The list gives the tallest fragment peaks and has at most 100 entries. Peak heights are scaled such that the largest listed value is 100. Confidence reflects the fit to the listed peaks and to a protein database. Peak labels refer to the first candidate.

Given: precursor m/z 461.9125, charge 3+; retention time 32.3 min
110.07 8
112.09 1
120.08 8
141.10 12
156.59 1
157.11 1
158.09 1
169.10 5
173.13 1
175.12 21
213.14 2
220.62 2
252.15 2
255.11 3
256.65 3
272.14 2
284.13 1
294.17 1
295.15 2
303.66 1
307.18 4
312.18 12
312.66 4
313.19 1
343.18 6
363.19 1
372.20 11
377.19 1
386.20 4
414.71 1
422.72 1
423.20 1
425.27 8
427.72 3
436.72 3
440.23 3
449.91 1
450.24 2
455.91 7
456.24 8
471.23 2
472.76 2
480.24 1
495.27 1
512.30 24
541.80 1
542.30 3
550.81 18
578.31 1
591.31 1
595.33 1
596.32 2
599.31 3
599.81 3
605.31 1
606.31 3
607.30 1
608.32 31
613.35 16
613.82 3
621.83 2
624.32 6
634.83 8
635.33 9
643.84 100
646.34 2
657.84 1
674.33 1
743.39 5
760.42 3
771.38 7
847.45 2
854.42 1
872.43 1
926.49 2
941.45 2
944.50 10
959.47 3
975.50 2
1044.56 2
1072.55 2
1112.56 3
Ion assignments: [(175.12, "y1"), (312.18, "y2"), (156.59, "y2 2+"), (425.27, "y3"), (213.14, "y3 2+"), (512.30, "y4"), (256.65, "y4 2+"), (613.35, "y5"), (307.18, "y5 2+"), (760.42, "y6"), (847.45, "y7"), (944.50, "y8"), (472.76, "y8 2+"), (550.81, "y9 2+"), (608.32, "y10 2+"), (643.84, "y11 2+"), (169.10, "b2"), (284.13, "b3"), (440.23, "b4"), (220.62, "b4 2+"), (624.32, "b6"), (312.66, "b6 2+"), (771.38, "b7"), (386.20, "b7 2+"), (872.43, "b8"), (436.72, "b8 2+"), (959.47, "b9"), (480.24, "b9 2+"), (1072.55, "b10"), (605.31, "b11 2+"), (157.11, "y1-H2O"), (158.09, "y1-NH3"), (294.17, "y2-H2O"), (295.15, "y2-NH3"), (495.27, "y4-NH3"), (595.33, "y5-H2O"), (596.32, "y5-NH3"), (743.39, "y6-NH3"), (372.20, "y6-NH3 2+"), (926.49, "y8-H2O"), (541.80, "y9-H2O 2+"), (542.30, "y9-NH3 2+"), (599.31, "y10-H2O 2+"), (599.81, "y10-NH3 2+"), (634.83, "y11-H2O 2+"), (635.33, "y11-NH3 2+"), (423.20, "b4-NH3"), (606.31, "b6-H2O"), (303.66, "b6-H2O 2+"), (377.19, "b7-H2O 2+"), (854.42, "b8-H2O"), (427.72, "b8-H2O 2+"), (941.45, "b9-H2O"), (471.23, "b9-H2O 2+"), (141.10, "a2"), (1044.56, "a10"), (455.91, "precursor-H2O 3+"), (456.24, "precursor-NH3 3+"), (272.14, "internal DR"), (343.18, "internal ADR"), (110.07, "Imm-H"), (112.09, "Imm-R-NH3"), (120.08, "Imm-F")]
Top candidate: PADRPSFTSIHR
Match confidence: almost certain, 99%
Other contenders: -
Modified residues: none
Elemental formula: C60H94N20O18
Calculated mass: 1382.7055 Da
Share of listed intensity explained: 93%
Source protein: Muscle, skeletal receptor tyrosine-protein kinase (MUSK, O15146)
Order not shown by the fragments: none

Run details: Species: Homo sapiens. The technique used to fragment the peptides was HCD.